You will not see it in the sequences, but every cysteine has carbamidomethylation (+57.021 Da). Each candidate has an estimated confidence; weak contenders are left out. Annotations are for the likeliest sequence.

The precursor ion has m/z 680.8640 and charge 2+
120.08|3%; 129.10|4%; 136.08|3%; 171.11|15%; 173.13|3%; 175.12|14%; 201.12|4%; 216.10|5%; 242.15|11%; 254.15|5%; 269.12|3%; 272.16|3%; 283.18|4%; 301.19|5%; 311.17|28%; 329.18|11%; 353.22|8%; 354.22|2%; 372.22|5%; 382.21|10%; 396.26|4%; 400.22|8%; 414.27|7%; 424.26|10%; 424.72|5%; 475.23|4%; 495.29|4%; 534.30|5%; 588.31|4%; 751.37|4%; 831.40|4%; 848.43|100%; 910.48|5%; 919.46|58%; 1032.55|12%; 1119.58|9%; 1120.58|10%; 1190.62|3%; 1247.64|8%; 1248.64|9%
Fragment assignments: 175.12 y(1), 475.23 y(4), 588.31 y(5), 751.37 y(6), 848.43 y(7), 424.72 y(7) 2+, 919.46 y(8), 1032.55 y(9), 1119.58 y(10), 1190.62 y(11), 1247.64 y(12), 171.11 b(2), 242.15 b(3), 329.18 b(4), 831.40 y(7)-NH3, 311.17 b(4)-H2O, 424.26 b(5)-H2O, 495.29 b(6)-H2O, 301.19 a(4), 173.13 internal-SI-CO, 201.12 internal-SI, 216.10 internal-GAS, 254.15 internal-ASI-H2O, 272.16 internal-ASI, 136.08 immonium Y, 1120.58 y(10) isotope, 1248.64 y(12) isotope
Leading candidate: IGASIAPYLNADR (0.99)
Calculated monoisotopic mass: 1359.7147 Da | Error: -0.9 ppm | Backbone bonds with an ion: 10 of 12 | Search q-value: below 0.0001 | Residues whose order the peaks leave open: N10-D12

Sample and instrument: This one is from Prevotella intermedia ATCC 25611 = DSM 20706. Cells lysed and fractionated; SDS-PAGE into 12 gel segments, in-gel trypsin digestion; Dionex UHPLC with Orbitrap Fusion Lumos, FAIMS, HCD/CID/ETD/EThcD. Experimental condition: strain: ATCC 25611. The peptides come from proteins digested with trypsin. The instrument was Orbitrap Fusion Lumos.